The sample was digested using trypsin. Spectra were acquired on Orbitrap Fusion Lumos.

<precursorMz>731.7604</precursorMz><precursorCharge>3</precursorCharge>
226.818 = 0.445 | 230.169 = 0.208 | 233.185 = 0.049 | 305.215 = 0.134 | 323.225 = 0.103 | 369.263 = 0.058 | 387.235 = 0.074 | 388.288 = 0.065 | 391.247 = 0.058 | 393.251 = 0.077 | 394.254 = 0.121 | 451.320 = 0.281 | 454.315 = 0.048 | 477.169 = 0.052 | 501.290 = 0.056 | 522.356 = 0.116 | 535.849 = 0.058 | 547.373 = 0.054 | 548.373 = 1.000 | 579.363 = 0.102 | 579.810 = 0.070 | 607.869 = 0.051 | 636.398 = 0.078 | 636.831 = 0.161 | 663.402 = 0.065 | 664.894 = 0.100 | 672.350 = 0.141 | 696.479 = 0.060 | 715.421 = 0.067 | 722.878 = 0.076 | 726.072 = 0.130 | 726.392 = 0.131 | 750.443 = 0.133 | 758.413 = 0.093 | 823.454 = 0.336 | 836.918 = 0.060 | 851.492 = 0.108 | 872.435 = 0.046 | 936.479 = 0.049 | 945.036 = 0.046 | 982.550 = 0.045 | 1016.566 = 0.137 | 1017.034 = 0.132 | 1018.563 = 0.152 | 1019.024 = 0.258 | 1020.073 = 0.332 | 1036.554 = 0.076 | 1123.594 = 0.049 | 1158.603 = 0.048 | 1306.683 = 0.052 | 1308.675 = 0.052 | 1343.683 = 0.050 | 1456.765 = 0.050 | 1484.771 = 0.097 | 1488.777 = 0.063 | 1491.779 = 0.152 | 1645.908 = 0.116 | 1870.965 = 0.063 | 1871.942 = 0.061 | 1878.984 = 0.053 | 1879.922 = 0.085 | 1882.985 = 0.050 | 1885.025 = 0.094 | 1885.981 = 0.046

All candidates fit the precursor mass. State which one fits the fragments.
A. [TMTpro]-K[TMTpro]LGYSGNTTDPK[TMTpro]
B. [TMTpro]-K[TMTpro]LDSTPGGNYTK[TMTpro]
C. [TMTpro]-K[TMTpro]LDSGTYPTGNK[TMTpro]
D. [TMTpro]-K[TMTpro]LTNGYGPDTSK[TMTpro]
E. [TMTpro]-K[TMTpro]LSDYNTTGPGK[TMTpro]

Option: A; peptide: [TMTpro]-K[TMTpro]LGYSGNTTDPK[TMTpro]. Matching b and y ions: 17 for A, 6 for B, 5 for C, 6 for D and 5 for E.

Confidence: very high, 99%
Ion assignments: 305.215 = whole tag, 369.263 = b1++, 451.320 = y1, 454.315 = b3++, 535.849 = b4++, 548.373 = y2, 579.363 = b5++, 607.869 = b6++, 663.402 = y3, 664.894 = b7++, 672.350 = y10++, 715.421 = b8++, 823.454 = b10++, 1018.563 = y7-H2O, 1036.554 = y7, 1123.594 = y8, 1343.683 = y10, 1456.765 = y11, 1645.908 = b10